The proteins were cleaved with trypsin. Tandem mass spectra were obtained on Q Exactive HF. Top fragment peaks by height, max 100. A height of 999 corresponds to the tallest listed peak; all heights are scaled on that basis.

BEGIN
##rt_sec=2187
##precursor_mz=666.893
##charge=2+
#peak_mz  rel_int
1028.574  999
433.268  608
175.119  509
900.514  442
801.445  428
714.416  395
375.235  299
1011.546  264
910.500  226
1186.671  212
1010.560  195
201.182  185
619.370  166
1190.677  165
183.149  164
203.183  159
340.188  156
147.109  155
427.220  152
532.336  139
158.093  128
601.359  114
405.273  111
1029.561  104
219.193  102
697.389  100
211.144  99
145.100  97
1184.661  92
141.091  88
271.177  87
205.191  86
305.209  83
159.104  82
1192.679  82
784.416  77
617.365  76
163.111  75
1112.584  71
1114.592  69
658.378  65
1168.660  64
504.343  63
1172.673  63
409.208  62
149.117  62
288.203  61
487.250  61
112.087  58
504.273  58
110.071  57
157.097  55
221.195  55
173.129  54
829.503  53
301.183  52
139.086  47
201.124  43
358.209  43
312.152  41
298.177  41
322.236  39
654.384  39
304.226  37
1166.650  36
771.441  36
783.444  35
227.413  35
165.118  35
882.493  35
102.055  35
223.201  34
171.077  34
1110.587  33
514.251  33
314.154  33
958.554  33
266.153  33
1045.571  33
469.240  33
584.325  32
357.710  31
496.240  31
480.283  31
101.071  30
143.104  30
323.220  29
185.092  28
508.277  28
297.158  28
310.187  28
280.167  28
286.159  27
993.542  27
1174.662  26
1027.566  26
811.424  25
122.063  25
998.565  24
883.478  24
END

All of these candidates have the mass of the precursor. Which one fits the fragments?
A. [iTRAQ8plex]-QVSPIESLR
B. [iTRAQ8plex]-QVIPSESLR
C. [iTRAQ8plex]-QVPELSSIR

Which one? A, [iTRAQ8plex]-QVSPIESLR. Ion matches (b and y): 15 for A, 11 for B and 9 for C.

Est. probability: 99%
Identified fragments: Imm-Q (101.07), Imm-E (102.06), Imm-R-NH3 (112.09), int. SP-CO (157.10), y1-NH3 (158.09), int. SL-CO (173.13), y1 (175.12), int. PI-CO (183.15), int. SP (185.09), int. SL (201.12), int. PI (211.14), y2-NH3 (271.18), int. SPI-H2O (280.17), y2 (288.20), int. SPI (298.18), int. PIE (340.19), y6^2 (357.71), y3-NH3 (358.21), y3 (375.24), a1 (405.27), int. SPIE (427.22), b1 (433.27), y4-NH3 (487.25), y4 (504.27), a2 (504.34), b2 (532.34), b3-H2O (601.36), y5 (617.37), b3 (619.37), prec-NH3^2 (658.38), y6-NH3 (697.39), y6 (714.42), y7-H2O (783.44), y7-NH3 (784.42), y7 (801.45), b5 (829.50), y8-H2O (882.49), y8-NH3 (883.48), y8 (900.51), b6 (958.55), b7-H2O (1027.57), b7-NH3 (1028.57), b7 (1045.57)